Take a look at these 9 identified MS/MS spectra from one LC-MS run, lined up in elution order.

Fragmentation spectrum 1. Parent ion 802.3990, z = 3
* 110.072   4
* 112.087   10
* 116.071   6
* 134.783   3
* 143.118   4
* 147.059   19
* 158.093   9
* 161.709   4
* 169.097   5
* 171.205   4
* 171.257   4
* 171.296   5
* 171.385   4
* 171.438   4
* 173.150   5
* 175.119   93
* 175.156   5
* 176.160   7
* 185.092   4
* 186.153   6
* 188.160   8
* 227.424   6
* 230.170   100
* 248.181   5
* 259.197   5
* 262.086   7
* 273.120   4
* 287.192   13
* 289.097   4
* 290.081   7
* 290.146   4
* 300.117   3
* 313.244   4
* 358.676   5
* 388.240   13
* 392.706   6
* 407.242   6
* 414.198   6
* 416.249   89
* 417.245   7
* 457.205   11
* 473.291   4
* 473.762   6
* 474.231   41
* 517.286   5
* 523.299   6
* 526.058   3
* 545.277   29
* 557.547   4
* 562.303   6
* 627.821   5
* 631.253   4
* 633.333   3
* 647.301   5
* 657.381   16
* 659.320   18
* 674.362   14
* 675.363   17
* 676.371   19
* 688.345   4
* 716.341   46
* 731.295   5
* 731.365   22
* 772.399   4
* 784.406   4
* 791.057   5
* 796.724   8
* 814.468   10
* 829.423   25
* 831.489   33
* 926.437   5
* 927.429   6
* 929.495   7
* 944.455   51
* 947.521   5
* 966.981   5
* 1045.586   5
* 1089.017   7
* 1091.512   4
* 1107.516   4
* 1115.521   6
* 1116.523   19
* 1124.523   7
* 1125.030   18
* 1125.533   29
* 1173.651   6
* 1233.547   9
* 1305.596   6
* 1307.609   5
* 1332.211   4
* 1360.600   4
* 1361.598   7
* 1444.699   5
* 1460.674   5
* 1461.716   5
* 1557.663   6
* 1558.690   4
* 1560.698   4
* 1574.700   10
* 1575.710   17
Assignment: [+229.1629]-GEENGIDC[+71.0371]NQVDK[+229.1629]PSDR
Estimated probability: 90%
Marked peaks: 175.119 y1 | 290.146 y2 | 474.231 y4 | 831.489 y5 | 416.249 y5^2+ | 473.762 y6^2+ | 1045.586 y7 | 523.299 y7^2+ | 1173.651 y8 | 731.365 y10^2+ | 287.192 b1 | 545.277 b3 | 659.320 b4 | 716.341 b5 | 829.423 b6 | 944.455 b7 | 1360.600 b10 | 1574.700 b12 | 158.093 y1-NH3 | 273.120 y2-NH3 | 457.205 y4-NH3 | 814.468 y5-NH3 | 407.242 y5-H2O^2+ | 929.495 y6-NH3 | 1444.699 y10-NH3 | 926.437 b7-H2O | 927.429 b7-NH3 | 1557.663 b12-NH3 | 1107.516 b16-NH3^2+ | 259.197 a1 | 388.240 a2 | 517.286 a3 | 688.345 a5 | 796.724 p-NH3^3+ | 185.092 int. PS | 262.086 int. DC[+71.0371]-CO | 289.097 int. C[+71.0371]N | 290.081 int. DC[+71.0371] | 300.117 int. PSD | 414.198 int. ENGI | 473.291 int. DK[+229.1629] | 657.381 int. DK[+229.1629]PS | 112.087 imm(R-NH3) | 230.170 whole tag | 1361.598 b10 M+1 | 1575.710 b12 M+1

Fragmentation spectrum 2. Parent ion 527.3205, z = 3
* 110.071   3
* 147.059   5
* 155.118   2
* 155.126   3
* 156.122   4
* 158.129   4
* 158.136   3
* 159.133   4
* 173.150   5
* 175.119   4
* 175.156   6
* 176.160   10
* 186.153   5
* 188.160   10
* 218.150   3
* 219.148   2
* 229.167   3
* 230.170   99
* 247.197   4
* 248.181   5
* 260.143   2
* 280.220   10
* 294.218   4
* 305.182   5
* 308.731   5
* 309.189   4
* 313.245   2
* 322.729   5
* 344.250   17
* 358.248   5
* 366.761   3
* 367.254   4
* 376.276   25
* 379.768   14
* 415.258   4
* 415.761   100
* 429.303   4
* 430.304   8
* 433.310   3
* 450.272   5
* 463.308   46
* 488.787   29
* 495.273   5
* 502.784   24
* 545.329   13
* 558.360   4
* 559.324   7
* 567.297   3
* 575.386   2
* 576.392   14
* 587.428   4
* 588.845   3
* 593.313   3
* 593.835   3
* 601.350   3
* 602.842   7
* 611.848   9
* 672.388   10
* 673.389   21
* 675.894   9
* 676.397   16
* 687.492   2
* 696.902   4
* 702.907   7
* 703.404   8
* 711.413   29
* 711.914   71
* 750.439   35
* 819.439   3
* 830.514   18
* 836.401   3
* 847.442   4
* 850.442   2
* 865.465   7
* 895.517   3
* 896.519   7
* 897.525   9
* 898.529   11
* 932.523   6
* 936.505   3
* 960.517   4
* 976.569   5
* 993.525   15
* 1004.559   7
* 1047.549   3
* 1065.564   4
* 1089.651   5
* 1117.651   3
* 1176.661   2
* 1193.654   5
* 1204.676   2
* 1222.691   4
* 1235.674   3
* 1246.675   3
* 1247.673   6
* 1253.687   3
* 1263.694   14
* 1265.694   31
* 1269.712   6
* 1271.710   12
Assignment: [+229.1629]-K[+229.1629]GADC[+71.0371]LSK[+229.1629]
Estimated probability: 90%
Marked peaks: 376.276 y1 | 463.308 y2 | 576.392 y3 | 750.439 y4 | 865.465 y5 | 936.505 y6 | 993.525 y7 | 587.428 b1 | 294.218 b1^2+ | 322.729 b2^2+ | 358.248 b3^2+ | 830.514 b4 | 415.761 b4^2+ | 1004.559 b5 | 502.784 b5^2+ | 1117.651 b6 | 559.324 b6^2+ | 1204.676 b7 | 602.842 b7^2+ | 593.835 b7-H2O^2+ | 687.492 a3 | 976.569 a5 | 1089.651 a6 | 230.170 whole tag

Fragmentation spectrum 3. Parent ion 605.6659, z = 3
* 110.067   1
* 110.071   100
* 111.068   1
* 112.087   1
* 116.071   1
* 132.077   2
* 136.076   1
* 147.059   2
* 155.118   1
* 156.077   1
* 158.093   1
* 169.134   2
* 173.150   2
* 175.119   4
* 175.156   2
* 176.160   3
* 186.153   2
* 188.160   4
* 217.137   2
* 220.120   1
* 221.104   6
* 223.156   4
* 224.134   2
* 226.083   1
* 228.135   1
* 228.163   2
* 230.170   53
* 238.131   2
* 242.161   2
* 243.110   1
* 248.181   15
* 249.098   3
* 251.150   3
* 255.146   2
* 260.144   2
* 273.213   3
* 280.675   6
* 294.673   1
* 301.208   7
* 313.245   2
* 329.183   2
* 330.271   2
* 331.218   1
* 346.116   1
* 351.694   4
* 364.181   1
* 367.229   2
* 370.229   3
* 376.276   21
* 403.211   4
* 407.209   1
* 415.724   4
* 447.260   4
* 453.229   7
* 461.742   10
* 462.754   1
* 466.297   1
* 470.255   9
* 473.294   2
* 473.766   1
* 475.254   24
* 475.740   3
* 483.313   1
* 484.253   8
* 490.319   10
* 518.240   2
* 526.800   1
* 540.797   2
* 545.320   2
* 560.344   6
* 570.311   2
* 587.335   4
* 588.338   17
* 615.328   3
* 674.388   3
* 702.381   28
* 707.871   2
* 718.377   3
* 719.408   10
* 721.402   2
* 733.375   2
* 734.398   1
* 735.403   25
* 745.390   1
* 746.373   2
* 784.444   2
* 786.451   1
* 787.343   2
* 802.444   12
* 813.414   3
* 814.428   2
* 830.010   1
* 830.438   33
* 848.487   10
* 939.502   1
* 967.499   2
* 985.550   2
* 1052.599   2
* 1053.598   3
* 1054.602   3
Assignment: [+229.1629]-AC[+71.0371]INQHLMNNK[+229.1629]
Estimated probability: 90%
Marked peaks: 376.276 y1 | 490.319 y2 | 735.403 y4 | 848.487 y5 | 985.550 y6 | 301.208 b1 | 475.254 b2 | 588.338 b3 | 702.381 b4 | 830.438 b5 | 967.499 b6 | 484.253 b6^2+ | 540.797 b7^2+ | 473.294 y2-NH3 | 587.335 y3-NH3 | 718.377 y4-NH3 | 813.414 b5-NH3 | 475.740 b6-NH3^2+ | 273.213 a1 | 447.260 a2 | 560.344 a3 | 674.388 a4 | 802.444 a5 | 939.502 a6 | 223.156 int. HL-CO | 228.135 int. IN | 243.110 int. NQ | 251.150 int. HL | 110.071 imm(H) | 230.170 whole tag

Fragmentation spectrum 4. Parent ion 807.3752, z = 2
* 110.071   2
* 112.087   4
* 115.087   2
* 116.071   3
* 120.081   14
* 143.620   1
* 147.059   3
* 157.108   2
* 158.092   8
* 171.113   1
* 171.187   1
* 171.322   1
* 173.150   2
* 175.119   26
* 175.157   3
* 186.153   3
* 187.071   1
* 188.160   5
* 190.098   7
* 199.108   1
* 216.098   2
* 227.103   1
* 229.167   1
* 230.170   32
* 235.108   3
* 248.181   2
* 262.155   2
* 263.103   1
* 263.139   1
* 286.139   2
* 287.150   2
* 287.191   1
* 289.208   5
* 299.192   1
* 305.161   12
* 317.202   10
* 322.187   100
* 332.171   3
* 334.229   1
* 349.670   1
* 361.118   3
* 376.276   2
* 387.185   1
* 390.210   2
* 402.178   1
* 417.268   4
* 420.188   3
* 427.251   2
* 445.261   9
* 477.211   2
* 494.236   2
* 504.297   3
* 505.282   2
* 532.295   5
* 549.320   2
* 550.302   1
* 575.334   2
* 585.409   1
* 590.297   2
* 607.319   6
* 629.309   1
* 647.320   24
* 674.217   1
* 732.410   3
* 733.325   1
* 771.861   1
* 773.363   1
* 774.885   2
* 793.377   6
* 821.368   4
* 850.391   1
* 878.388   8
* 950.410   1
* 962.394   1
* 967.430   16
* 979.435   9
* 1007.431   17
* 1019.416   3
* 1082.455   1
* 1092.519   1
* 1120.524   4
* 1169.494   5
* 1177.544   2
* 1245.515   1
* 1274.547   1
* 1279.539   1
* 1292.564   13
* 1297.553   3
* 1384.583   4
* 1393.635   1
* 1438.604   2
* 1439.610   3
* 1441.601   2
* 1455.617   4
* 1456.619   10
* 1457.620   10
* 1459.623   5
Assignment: [+229.1629]-SQSDC[+71.0371]GELGDFR
Estimated probability: 90%
Marked peaks: 175.119 y1 | 322.187 y2 | 494.236 y4 | 607.319 y5 | 793.377 y7 | 967.430 y8 | 1082.455 y9 | 1169.494 y10 | 1297.553 y11 | 317.202 b1 | 445.261 b2 | 532.295 b3 | 647.320 b4 | 821.368 b5 | 878.388 b6 | 1007.431 b7 | 1120.524 b8 | 1177.544 b9 | 1292.564 b10 | 157.108 y1-H2O | 158.092 y1-NH3 | 305.161 y2-NH3 | 420.188 y3-NH3 | 477.211 y4-NH3 | 590.297 y5-NH3 | 950.410 y8-NH3 | 1279.539 y11-H2O | 427.251 b2-H2O | 629.309 b4-H2O | 1274.547 b10-H2O | 289.208 a1 | 417.268 a2 | 504.297 a3 | 850.391 a6 | 979.435 a7 | 1092.519 a8 | 171.113 int. LG | 187.071 int. GE | 216.098 int. QS | 235.108 int. DF-CO | 263.103 int. DF | 286.139 int. LGD | 361.118 int. C[+71.0371]GE | 112.087 imm(R-NH3) | 120.081 imm(F) | 230.170 whole tag

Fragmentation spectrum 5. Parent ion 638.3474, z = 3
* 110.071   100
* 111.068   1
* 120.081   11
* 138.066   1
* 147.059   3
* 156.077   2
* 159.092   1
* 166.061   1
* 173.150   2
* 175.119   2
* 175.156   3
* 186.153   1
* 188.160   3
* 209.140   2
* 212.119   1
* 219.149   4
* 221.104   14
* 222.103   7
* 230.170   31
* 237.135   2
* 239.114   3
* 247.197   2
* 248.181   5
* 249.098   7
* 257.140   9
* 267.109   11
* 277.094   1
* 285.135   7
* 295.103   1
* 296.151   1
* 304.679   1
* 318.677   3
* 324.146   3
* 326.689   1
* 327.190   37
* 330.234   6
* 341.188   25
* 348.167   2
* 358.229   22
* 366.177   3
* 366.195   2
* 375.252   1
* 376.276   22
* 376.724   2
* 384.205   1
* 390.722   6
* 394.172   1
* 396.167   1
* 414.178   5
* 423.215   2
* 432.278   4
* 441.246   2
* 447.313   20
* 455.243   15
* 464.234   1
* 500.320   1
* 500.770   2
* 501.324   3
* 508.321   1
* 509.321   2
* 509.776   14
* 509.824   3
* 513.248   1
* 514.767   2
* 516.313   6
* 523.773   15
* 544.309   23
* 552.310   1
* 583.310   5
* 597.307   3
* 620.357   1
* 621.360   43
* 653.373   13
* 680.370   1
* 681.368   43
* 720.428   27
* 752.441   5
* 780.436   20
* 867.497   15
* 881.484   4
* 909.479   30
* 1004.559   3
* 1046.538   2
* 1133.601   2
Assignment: [+229.1629]-QWHVEHFVC[+71.0371]AK[+229.1629]
Estimated probability: 90%
Marked peaks: 376.276 y1 | 447.313 y2 | 621.360 y3 | 720.428 y4 | 867.497 y5 | 1004.559 y6 | 1133.601 y7 | 358.229 b1 | 544.309 b2 | 681.368 b3 | 341.188 b3^2+ | 780.436 b4 | 390.722 b4^2+ | 909.479 b5 | 455.243 b5^2+ | 1046.538 b6 | 523.773 b6^2+ | 597.307 b7^2+ | 514.767 b6-H2O^2+ | 330.234 a1 | 516.313 a2 | 653.373 a3 | 752.441 a4 | 881.484 a5 | 209.140 int. HV-CO | 237.135 int. HV | 239.114 int. EH-CO | 249.098 int. EH-H2O | 257.140 int. HF-CO | 267.109 int. EH | 285.135 int. HF | 296.151 int. WH-CO | 324.146 int. WH | 348.167 int. HVE-H2O | 366.177 int. HVE | 384.205 int. HFV | 396.167 int. EHF-H2O | 414.178 int. EHF | 423.215 int. WHV | 513.248 int. VEHF | 110.071 imm(H) | 120.081 imm(F) | 159.092 imm(W) | 230.170 whole tag

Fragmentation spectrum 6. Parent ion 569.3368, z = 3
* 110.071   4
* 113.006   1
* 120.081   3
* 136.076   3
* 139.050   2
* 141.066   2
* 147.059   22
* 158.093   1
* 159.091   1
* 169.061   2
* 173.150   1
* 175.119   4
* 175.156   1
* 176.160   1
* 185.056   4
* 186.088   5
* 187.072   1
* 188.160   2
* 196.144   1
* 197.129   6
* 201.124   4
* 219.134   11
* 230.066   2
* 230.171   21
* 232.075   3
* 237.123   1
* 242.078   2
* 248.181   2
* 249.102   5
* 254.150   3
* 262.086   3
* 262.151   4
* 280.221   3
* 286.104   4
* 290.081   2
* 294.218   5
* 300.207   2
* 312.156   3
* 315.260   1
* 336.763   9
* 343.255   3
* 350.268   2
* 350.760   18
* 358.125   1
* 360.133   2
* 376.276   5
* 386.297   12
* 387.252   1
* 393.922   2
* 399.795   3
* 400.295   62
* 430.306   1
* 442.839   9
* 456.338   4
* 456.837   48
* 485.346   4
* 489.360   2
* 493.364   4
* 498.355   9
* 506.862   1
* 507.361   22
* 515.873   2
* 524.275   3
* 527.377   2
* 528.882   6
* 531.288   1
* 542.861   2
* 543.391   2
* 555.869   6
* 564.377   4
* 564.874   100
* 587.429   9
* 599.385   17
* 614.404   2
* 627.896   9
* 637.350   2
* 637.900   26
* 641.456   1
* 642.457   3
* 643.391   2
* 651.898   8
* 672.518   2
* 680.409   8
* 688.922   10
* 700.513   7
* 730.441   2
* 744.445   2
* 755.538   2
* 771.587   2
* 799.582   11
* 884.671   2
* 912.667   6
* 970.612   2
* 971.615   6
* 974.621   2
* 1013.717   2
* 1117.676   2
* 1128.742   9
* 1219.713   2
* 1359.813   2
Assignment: [+229.1629]-K[+229.1629]IVITDC[+71.0371]GQLS
Estimated probability: 90%
Marked peaks: 219.134 y2 | 587.429 b1 | 294.218 b1^2+ | 700.513 b2 | 350.760 b2^2+ | 799.582 b3 | 400.295 b3^2+ | 912.667 b4 | 456.837 b4^2+ | 1013.717 b5 | 507.361 b5^2+ | 1128.742 b6 | 564.874 b6^2+ | 651.898 b7^2+ | 1359.813 b8 | 680.409 b8^2+ | 744.445 b9^2+ | 201.124 y2-H2O | 498.355 b5-H2O^2+ | 555.869 b6-H2O^2+ | 672.518 a2 | 771.587 a3 | 884.671 a4 | 158.093 int. GQ-CO | 186.088 int. GQ | 232.075 int. C[+71.0371]G | 262.086 int. DC[+71.0371]-CO | 290.081 int. DC[+71.0371] | 360.133 int. C[+71.0371]GQ | 230.171 whole tag

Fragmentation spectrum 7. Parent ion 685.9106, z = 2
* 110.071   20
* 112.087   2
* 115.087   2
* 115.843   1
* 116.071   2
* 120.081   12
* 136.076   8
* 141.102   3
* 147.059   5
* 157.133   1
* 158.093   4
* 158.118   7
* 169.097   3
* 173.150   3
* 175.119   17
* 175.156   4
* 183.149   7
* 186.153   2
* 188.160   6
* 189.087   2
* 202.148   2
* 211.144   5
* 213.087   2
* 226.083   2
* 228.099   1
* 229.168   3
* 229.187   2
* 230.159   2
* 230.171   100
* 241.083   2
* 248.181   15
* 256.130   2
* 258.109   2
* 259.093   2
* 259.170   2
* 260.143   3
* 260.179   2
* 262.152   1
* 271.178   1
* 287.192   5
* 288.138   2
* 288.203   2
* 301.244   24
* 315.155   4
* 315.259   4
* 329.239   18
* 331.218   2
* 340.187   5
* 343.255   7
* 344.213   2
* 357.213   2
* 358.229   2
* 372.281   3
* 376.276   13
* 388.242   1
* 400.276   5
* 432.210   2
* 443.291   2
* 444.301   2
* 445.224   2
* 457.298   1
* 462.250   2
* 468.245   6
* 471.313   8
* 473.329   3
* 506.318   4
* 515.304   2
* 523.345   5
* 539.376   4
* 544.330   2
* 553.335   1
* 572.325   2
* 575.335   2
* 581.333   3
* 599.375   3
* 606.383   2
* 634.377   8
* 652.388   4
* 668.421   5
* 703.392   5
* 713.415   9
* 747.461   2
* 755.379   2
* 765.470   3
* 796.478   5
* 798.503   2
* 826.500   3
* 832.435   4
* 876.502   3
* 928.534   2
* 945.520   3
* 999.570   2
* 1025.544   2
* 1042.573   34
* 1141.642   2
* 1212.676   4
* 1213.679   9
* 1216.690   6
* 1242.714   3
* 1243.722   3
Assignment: [+229.1629]-VPLEQLC[+71.0371]LR
Estimated probability: 90%
Marked peaks: 175.119 y1 | 288.203 y2 | 462.250 y3 | 575.335 y4 | 703.392 y5 | 832.435 y6 | 945.520 y7 | 1042.573 y8 | 329.239 b1 | 539.376 b3 | 668.421 b4 | 796.478 b5 | 158.093 y1-NH3 | 271.178 y2-NH3 | 445.224 y3-NH3 | 1025.544 y8-NH3 | 301.244 a1 | 340.187 int. PLE | 468.245 int. PLEQ | 581.333 int. PLEQL | 755.379 int. PLEQLC[+71.0371] | 112.087 imm(R-NH3) | 230.171 whole tag

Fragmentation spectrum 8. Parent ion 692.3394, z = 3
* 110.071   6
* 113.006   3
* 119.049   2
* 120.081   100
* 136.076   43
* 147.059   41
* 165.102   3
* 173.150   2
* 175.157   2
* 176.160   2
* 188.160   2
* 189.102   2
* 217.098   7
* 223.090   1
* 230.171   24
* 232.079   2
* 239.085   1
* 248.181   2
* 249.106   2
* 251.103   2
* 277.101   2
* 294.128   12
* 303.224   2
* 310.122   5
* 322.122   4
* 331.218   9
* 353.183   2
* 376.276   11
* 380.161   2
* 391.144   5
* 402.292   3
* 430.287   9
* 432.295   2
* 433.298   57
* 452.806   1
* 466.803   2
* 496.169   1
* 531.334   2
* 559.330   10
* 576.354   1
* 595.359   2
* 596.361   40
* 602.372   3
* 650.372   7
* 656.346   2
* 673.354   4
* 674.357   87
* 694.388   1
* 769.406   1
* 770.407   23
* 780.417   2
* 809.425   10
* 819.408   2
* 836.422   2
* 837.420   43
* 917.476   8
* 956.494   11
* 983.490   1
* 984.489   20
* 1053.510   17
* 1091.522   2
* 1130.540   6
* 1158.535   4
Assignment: [+229.1629]-TVEDYFC[+71.0371]FC[+71.0371]YGK[+229.1629]
Estimated probability: 90%
Marked peaks: 376.276 y1 | 433.298 y2 | 596.361 y3 | 770.407 y4 | 917.476 y5 | 1091.522 y6 | 331.218 b1 | 430.287 b2 | 559.330 b3 | 674.357 b4 | 837.420 b5 | 984.489 b6 | 1158.535 b7 | 656.346 b4-H2O | 819.408 b5-H2O | 303.224 a1 | 402.292 a2 | 531.334 a3 | 809.425 a5 | 956.494 a6 | 1130.540 a7 | 294.128 int. FC[+71.0371]-CO | 322.122 int. FC[+71.0371] | 496.169 int. C[+71.0371]FC[+71.0371] | 120.081 imm(F) | 136.076 imm(Y) | 230.171 whole tag

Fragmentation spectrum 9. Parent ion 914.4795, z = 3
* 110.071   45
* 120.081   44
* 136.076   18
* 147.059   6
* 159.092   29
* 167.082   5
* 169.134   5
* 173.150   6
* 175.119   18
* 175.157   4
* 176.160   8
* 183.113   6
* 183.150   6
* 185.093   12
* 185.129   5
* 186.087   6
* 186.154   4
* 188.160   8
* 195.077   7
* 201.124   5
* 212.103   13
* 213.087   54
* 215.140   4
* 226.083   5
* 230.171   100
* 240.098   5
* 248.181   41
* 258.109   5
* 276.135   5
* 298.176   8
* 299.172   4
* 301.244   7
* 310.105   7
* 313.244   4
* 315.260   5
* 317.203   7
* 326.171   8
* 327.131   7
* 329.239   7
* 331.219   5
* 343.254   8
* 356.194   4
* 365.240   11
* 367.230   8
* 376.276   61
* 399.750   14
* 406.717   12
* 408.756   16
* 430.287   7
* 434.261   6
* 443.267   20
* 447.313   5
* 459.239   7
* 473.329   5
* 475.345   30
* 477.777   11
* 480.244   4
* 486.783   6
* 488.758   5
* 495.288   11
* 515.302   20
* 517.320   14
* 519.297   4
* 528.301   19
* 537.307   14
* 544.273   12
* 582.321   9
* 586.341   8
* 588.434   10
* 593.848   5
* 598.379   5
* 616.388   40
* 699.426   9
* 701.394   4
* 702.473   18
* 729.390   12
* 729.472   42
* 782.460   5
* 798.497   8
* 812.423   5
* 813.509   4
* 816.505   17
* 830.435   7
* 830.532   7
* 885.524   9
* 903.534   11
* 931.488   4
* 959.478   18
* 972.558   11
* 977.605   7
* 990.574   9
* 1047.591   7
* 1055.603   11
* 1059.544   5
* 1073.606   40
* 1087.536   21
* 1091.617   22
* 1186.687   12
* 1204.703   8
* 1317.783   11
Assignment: (tmt)-HGASFTEQWTDGFAFQNLVK(tmt)
Estimated probability: 99%
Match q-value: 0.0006
Marked peaks: 376.276 y1 | 475.345 y2 | 588.434 y3 | 702.473 y4 | 830.532 y5 | 977.605 y6 | 367.230 b1 | 495.288 b3 | 582.321 b4 | 729.390 b5 | 830.435 b6 | 959.478 b7 | 480.244 b7^2+ | 1087.536 b8 | 544.273 b8^2+ | 813.509 y5-NH3 | 356.194 b5-H2O^2+ | 812.423 b6-H2O | 406.717 b6-H2O^2+ | 701.394 a5 | 931.488 a7 | 1059.544 a8 | 276.135 int. GFA | 110.071 imm(H) | 120.081 imm(F) | 159.092 imm(W) | 230.171 whole tag

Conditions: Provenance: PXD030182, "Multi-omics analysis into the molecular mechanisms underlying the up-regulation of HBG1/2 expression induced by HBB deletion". Organism: Homo sapiens. FASP trypsin digestion, 6-plex TMT labelling, HPLC peptide fractionation, TiO2 phosphopeptide enrichment; nano-LC (EASY-nLC 1000) C18 gradient with formic acid/acetonitrile, Orbitrap Exploris 480, DDA top-15 HCD. Sample details: strain: HUDEP2; material: cells; mixed conditions: wild type and HBB knockout. Enzyme used for proteolysis: trypsin. Ions fragmented via HCD.